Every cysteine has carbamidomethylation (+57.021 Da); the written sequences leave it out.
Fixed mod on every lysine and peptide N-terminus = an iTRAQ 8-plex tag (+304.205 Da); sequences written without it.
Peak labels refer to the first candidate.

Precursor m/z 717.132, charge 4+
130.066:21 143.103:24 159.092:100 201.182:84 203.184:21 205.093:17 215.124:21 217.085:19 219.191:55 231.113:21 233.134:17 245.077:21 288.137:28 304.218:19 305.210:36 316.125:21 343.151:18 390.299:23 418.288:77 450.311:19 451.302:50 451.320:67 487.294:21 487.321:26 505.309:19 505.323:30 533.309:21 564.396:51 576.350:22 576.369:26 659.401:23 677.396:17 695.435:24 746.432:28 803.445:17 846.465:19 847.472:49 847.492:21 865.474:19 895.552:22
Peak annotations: 451.320 y1 | 564.396 y2 | 695.435 y3 | 895.552 y5 | 418.288 b1 | 505.323 b2 | 865.474 b6 | 659.401 b4-H2O | 746.432 b5-H2O | 847.472 b6-H2O | 390.299 a1 | 159.092 imm. W | 305.210 tag ion
Interpretation: LSATSTWLEDEGFGATTVMLK
Confidence in the match: probable
PTMs: only the fixed ones; Molecular formula: C114[13C]14H205N29[15N]2O40S; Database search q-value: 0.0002; Protein: Hypoxia up-regulated protein 1 (Hyou1, Q63617); Protein positions: 775-795; Precursor neutral mass: 2864.499 Da

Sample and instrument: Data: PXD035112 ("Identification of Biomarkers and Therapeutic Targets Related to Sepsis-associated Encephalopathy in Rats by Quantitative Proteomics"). This sample is of Rattus norvegicus origin. The sample: strain: Sprague-Dawley; material: whole brain tissue; time: 24 h after surgery; mixed groups: cecal ligation and puncture sepsis and sham surgery. Digestion protease: trypsin. The experiment used TripleTOF 5600 as its mass spectrometer.